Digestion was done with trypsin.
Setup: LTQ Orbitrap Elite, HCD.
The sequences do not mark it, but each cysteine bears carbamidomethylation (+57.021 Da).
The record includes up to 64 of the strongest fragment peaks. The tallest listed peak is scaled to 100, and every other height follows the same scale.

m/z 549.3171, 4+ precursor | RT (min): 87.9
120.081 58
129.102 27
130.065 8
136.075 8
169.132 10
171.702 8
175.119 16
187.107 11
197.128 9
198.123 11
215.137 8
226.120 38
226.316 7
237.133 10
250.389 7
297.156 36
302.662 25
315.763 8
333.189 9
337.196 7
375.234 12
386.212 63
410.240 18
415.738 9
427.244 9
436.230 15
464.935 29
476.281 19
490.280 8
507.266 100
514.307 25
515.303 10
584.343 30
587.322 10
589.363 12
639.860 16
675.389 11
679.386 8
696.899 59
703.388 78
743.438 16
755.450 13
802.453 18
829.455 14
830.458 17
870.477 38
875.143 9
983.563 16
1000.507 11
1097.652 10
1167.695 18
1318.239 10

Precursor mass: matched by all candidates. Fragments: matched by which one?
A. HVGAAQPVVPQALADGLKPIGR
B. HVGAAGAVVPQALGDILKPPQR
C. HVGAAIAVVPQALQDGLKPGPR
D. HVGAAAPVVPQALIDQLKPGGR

It is D, HVGAAAPVVPQALIDQLKPGGR. The matched b and y ions number 3 for A, 3 for B, 4 for C and 15 for D.

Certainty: very high
Ions assigned: y1 (175.12), y4 (386.21), y5 (514.31), y7 (755.45), y8 (870.48), y9 (983.56), y11++ (584.34), y13++ (696.90), y13+++ (464.94), y20++++ (490.28), b2 (237.13), b5 (436.23), b6 (507.27), b7++ (302.66), b8 (703.39), b9 (802.45), y12-NH3++ (639.86), a8 (675.39), PV-CO internal (169.13), PV internal (197.13), PQ-CO internal (198.12), PQ internal (226.12), PQA internal (297.16), PQAL internal (410.24)